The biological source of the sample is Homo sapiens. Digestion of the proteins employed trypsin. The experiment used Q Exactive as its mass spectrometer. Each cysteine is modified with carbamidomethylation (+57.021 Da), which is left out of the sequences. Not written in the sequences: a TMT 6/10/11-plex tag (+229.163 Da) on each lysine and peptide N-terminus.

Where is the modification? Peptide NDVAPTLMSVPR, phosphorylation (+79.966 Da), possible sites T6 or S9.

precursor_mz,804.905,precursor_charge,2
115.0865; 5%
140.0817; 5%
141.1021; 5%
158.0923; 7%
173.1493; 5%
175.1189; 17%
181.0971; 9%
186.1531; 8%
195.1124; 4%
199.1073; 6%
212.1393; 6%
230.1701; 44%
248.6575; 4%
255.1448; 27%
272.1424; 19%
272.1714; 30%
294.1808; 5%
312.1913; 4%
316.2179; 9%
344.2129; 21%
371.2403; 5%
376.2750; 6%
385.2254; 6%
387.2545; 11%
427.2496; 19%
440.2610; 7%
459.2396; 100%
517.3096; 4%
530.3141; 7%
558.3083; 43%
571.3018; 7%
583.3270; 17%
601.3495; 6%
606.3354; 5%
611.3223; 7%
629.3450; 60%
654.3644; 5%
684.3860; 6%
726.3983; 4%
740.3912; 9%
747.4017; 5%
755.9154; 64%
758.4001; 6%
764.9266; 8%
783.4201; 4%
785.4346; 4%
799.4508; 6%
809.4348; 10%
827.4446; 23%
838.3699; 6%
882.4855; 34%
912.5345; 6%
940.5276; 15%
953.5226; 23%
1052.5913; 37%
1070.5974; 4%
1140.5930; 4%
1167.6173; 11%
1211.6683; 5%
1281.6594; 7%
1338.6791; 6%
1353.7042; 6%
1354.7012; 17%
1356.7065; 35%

site: S9 | peptide: NDVAPTLMS(+79.97)VPR. The evidence from b6+ at 827.4446 and b7+ at 940.5276 fits S9 and not T6.

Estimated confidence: confident
Peak assignments: 158.0923 -> y1-NH3+ | 175.1189 -> y1+ | 181.0971 -> int. PT-H2O | 199.1073 -> int. PT | 230.1701 -> cleaved tag | 255.1448 -> y2-NH3+ | 272.1714 -> y2+ | 294.1808 -> int. PTL-H2O | 312.1913 -> int. PTL | 316.2179 -> a1+ | 344.2129 -> b1+ | 371.2403 -> y3+ | 440.2610 -> y4-H3PO4+ | 459.2396 -> b2+ | 530.3141 -> a3+ | 558.3083 -> b3+ | 571.3018 -> y5-H3PO4+ | 601.3495 -> a4+ | 629.3450 -> b4+ | 684.3860 -> y6-H3PO4+ | 726.3983 -> b5+ | 755.9154 -> precursor-H3PO4++ | 785.4346 -> y7-H3PO4+ | 799.4508 -> a6+ | 809.4348 -> b6-H2O+ | 827.4446 -> b6+ | 882.4855 -> y8-H3PO4+ | 912.5345 -> a7+ | 940.5276 -> b7+ | 953.5226 -> y9-H3PO4+ | 1052.5913 -> y10-H3PO4+ | 1140.5930 -> b9-H3PO4+ | 1167.6173 -> y11-H3PO4+